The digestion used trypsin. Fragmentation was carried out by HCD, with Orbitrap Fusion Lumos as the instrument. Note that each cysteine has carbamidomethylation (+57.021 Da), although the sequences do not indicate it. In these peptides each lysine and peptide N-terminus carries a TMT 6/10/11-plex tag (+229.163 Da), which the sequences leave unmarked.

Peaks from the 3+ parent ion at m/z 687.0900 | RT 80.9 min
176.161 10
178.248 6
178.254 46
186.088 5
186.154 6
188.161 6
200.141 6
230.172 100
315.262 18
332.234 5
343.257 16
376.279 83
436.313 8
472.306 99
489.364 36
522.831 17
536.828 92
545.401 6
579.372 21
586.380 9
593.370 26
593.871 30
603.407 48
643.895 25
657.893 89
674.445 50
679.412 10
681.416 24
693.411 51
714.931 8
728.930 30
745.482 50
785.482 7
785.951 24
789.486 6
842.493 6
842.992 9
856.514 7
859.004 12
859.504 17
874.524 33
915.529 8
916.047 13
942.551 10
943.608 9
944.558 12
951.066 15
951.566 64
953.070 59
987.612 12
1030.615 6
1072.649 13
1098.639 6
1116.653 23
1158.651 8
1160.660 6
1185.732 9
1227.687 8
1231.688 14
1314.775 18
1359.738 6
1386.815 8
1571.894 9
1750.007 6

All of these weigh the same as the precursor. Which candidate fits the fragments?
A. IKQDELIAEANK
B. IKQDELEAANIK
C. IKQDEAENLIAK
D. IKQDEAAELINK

Candidate B. Per candidate, the matched b and y ions number 16 for A, 24 for B, 12 for C and 15 for D.

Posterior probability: 0.99
Fragment ions: {"whole tag": 230.17, "b4²⁺": 472.31, "b5²⁺": 536.83, "b7²⁺": 657.89, "y1": 376.28, "b8²⁺": 693.41, "y5": 745.48, "y4": 674.45, "y3": 603.41, "y2": 489.36, "y6": 874.52, "b9²⁺": 728.93, "b6²⁺ isotope": 593.87, "b6²⁺": 593.37, "p-NH3³⁺": 681.42, "b10²⁺": 785.95, "y8": 1116.65, "a1": 315.26, "b7": 1314.78, "y11²⁺ isotope": 859.50, "b1": 343.26, "y9": 1231.69, "b5": 1072.65, "y7": 987.61, "y11²⁺": 859.00, "b6": 1185.73, "b4": 943.61, "b11²⁺ isotope": 842.99, "y3-NH3": 586.38, "y6-H2O": 856.51, "y10": 1359.74, "b11²⁺": 842.49, "y8-H2O": 1098.64, "int AN": 186.09}